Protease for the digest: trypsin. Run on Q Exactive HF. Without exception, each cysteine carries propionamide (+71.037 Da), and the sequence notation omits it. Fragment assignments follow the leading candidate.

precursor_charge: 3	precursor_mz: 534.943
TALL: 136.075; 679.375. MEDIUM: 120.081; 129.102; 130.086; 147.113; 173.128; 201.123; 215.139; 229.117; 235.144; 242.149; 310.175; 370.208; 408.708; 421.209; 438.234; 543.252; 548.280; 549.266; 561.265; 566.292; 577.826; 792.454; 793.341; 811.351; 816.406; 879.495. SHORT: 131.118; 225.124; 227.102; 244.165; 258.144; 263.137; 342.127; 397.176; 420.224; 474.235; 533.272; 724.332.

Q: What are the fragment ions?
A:
147.113	y1+ +K
310.175	y2+ +Y
438.234	y3+ +Q
566.292	y4+ +Q
679.375	y5+ +L
792.454	y6+ +I
879.495	y7+ +S
561.265	b6+
724.332	b7+ +Y
129.102	y1-H2O+
130.086	y1-NH3+
420.224	y3-H2O+
421.209	y3-NH3+
548.280	y4-H2O+
549.266	y4-NH3+
543.252	b6-H2O+
533.272	a6+
173.128	internal SI-CO
201.123	internal SI
242.149	internal LQ
370.208	internal LQQ
474.235	internal PGVGY
136.075	imm. Y

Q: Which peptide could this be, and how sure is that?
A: SPGVGYYSILQQYK
ID confidence: very strong, 99%

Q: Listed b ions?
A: b6 and b7.

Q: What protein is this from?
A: NAD-dependent protein deacetylase (SIRT3, G5E521), residues 92 to 105.

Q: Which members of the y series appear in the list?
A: y1, y2, y3, y4, y5, y6 and y7.